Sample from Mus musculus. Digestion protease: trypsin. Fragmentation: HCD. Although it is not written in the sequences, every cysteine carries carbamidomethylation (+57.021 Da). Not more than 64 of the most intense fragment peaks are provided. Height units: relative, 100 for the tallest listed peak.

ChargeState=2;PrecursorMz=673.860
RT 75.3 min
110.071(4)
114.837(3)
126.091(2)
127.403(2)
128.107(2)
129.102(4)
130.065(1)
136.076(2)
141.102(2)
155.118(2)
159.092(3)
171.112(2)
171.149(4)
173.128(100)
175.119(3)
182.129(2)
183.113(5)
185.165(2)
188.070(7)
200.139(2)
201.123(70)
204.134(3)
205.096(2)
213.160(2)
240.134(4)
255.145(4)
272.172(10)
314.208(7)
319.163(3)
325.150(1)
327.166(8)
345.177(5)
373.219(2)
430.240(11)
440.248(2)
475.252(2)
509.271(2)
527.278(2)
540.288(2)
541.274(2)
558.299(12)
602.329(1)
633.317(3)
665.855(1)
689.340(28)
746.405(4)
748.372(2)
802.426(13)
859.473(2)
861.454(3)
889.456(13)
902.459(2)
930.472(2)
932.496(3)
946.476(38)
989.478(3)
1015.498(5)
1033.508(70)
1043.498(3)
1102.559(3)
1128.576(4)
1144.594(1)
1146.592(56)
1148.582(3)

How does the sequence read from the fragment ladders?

Taking the precursor at m/z 673.860 with its charge of 2+, we get a neutral mass of 1345.705 Da.

The y ladder begins at 19.018 (water plus a proton) and is read from the C-terminus:
y1 175.119: +156.101 = R
y2 272.172: +97.053 = P
y3 373.219: +101.047 = T
y4 430.240: +57.021 = G
y5 558.299: +128.059 = Q
y6 689.340: +131.041 = M
y7 802.426: +113.086 = L/I
y8 889.456: +87.030 = S
y9 946.476: +57.020 = G
y10 1033.508: +87.032 = S
y11 1146.592: +113.084 = L/I
The gap from the last y ion to the whole peptide (MH+) is 200.12, which corresponds to a gap consistent with L/I + S, or T + V

b series from the N-terminal end, starting value H+ (1.007):
b2 201.123: +200.116 = a gap consistent with L/I + S, or T + V
b3 314.208: +113.085 = L/I

That gives [200.116 Da]LSGSLMQGTPR; these steps do not settle the rest. Each L may be isoleucine.

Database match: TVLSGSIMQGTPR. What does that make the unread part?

Gap 200.116 -> TV (200.116)
The whole peptide comes to 1345.702 Da, against 1345.705 measured.

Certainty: 0.99
Fragment ions: 175.119 is y1, 272.172 is y2, 373.219 is y3, 430.240 is y4, 558.299 is y5, 689.340 is y6, 345.177 is y6++, 802.426 is y7, 889.456 is y8, 946.476 is y9, 1033.508 is y10, 1146.592 is y11, 201.123 is b2, 314.208 is b3, 255.145 is y2-NH3, 540.288 is y5-H2O, 541.274 is y5-NH3, 1015.498 is y10-H2O, 1128.576 is y11-H2O, 183.113 is b2-H2O, 440.248 is b5-H2O, 527.278 is b6-H2O, 173.128 is a2, 185.165 is internal VL-CO, 213.160 is internal VL